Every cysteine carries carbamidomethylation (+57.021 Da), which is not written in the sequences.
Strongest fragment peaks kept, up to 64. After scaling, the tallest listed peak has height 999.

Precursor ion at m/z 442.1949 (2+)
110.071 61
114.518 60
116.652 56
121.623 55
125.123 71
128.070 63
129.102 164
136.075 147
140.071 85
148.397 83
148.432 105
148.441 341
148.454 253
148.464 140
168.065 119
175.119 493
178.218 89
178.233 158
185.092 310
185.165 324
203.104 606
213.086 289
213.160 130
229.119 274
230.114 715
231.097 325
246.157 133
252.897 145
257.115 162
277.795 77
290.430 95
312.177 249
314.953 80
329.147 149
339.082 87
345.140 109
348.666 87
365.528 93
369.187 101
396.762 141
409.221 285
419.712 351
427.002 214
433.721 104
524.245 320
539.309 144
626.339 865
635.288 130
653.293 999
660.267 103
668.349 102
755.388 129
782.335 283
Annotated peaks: 175.12 (y(1)) | 246.16 (y(2)) | 409.22 (y(3)) | 524.25 (y(4)) | 653.29 (y(5)) | 782.34 (y(6)) | 231.10 (b(2)) | 213.09 (b(2)-H2O) | 203.10 (a(2)) | 136.08 (imm. Y)
Rank 1: TEEDYAR - very high
Modified residues: none; Calculated mass: 882.3719 Da; Precursor error: +3.8 ppm; Explained intensity: 34%; Bond coverage: 6 of 6; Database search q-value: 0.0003; Neutral mass: 882.375 Da; Order not fixed by the main ion series: none

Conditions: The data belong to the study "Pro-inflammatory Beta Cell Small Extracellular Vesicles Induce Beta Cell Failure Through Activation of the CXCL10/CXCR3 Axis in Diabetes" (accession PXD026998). The origin of the sample is Mus musculus. The proteins underwent trypsin digestion. Acquisition details: instrument Orbitrap Fusion Lumos, fragmentation HCD.